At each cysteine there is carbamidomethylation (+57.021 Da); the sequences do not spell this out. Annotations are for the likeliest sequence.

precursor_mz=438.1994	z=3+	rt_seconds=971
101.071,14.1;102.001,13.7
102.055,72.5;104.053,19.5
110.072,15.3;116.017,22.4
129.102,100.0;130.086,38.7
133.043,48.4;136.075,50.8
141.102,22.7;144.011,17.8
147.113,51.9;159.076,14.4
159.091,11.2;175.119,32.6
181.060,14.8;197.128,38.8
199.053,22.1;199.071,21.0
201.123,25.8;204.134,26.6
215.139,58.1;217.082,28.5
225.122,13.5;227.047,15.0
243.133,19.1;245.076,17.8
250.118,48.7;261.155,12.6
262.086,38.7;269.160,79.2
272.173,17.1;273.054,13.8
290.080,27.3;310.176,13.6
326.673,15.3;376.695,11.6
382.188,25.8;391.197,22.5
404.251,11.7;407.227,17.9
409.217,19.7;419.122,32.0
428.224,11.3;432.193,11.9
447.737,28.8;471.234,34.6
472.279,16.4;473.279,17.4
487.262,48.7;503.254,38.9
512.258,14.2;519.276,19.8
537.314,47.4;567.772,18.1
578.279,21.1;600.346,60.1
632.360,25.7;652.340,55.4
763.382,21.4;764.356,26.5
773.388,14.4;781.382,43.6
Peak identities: y1 +K = 147.113, y2 +Y = 310.176, y4 +AR = 537.314, y4^2 = 269.160, y5 +D = 652.340, y5^2 = 326.673, y6 +E = 781.382, y6^2 = 391.197, y7^2 +L = 447.737, y8^2 +E = 512.258, b2 +CE = 290.080, b3 +E = 419.122, y1-18 = 129.102, y1-17 = 130.086, y6-17 = 764.356, y6-18^2 = 382.188, y8-18^2 = 503.254, y9-18^2 = 567.772, a1 = 133.043, a2 = 262.086, precursor-18^3 = 432.193, EL-28 internal = 215.139, ED-28 internal = 217.082, EL-18 internal = 225.122, EL internal = 243.133, ED internal = 245.076, imm. E = 102.055, imm. Y = 136.075
Peptide call: CEELEDARYK (0.99)
Calculated mass: 1311.5765 Da; Matched intensity: 57%; Bonds covered: 7 of 9; Observed mass: 1311.576 Da; Order taken from the database: C1-E2, A7-R8

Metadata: Organism(s): Homo sapiens. The sample: material: ejaculated spermatozoa. The protein sample was treated with trypsin for digestion. The fragmentation method was HCD.